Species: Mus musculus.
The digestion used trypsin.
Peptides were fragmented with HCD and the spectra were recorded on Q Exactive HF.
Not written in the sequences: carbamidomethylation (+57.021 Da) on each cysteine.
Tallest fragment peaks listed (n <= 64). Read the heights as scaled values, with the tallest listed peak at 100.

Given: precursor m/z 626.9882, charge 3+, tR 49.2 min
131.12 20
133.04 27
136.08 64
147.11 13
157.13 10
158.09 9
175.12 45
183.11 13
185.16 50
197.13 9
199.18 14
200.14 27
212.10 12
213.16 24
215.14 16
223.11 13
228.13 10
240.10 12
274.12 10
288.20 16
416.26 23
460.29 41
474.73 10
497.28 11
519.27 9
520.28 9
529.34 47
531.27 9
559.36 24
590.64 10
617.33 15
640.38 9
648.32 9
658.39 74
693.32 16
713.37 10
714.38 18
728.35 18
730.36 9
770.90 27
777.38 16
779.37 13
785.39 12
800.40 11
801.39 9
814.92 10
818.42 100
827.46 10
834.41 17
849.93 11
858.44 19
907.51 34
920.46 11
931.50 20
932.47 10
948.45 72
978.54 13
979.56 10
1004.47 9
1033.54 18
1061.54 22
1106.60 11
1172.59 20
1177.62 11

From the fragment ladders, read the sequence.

For the precursor at m/z 626.9882 in charge state 3+, the neutral mass is 1877.943 Da.

We read the y series from the C-terminus, starting from water plus a proton (19.018):
y1 175.12: +156.10 = R
y2 288.20: +113.08 = L/I
y3 416.26: +128.06 = Q
y4 529.34: +113.08 = L/I
y5 658.39: +129.05 = E
y6 818.42: +160.03 = C(+57.02)
y7 931.50: +113.08 = L/I
Last y -> MH+ (whole peptide): 947.45 = an unresolved gap

Take a proton (1.007) as the start and read the b series from the N-terminus:
b(n) 520.28: +519.27 = an unresolved gap
b(n) 777.38: +257.10 = maybe A + W, or C(+57.02) + P, or E + Q; order not shown
b(n) 834.41: +57.03 = G
b(n) 948.45: +114.04 = N
b(n) 1061.54: +113.09 = L/I

The steps fix (519.27 Da)(257.10 Da)GNLCELQLR, where a mass stands for residues that they leave open. L stands for leucine or isoleucine, which have the same mass.

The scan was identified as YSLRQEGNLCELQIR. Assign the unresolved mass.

The gap of 519.27 is YSLR, calculated 519.281.
The gap of 257.10 is QE, calculated 257.101.
Its calculated mass is 1877.942 Da, and the precursor gives 1877.943.

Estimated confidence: 0.99
What each peak is: 175.12 [y1] | 288.20 [y2] | 416.26 [y3] | 529.34 [y4] | 658.39 [y5] | 818.42 [y6] | 931.50 [y7] | 814.92 [y13++] | 858.44 [y14++] | 520.28 [b4] | 777.38 [b6] | 834.41 [b7] | 948.45 [b8] | 474.73 [b8++] | 1061.54 [b9] | 531.27 [b9++] | 158.09 [y1-NH3] | 640.38 [y5-H2O] | 800.40 [y6-H2O] | 801.39 [y6-NH3] | 849.93 [y14-NH3++] | 223.11 [a2] | 920.46 [a8] | 1033.54 [a9] | 200.14 [int(NL-CO)] | 228.13 [int(NL)] | 274.12 [int(LC)] | 133.04 [C(cam) immonium] | 136.08 [Y immonium]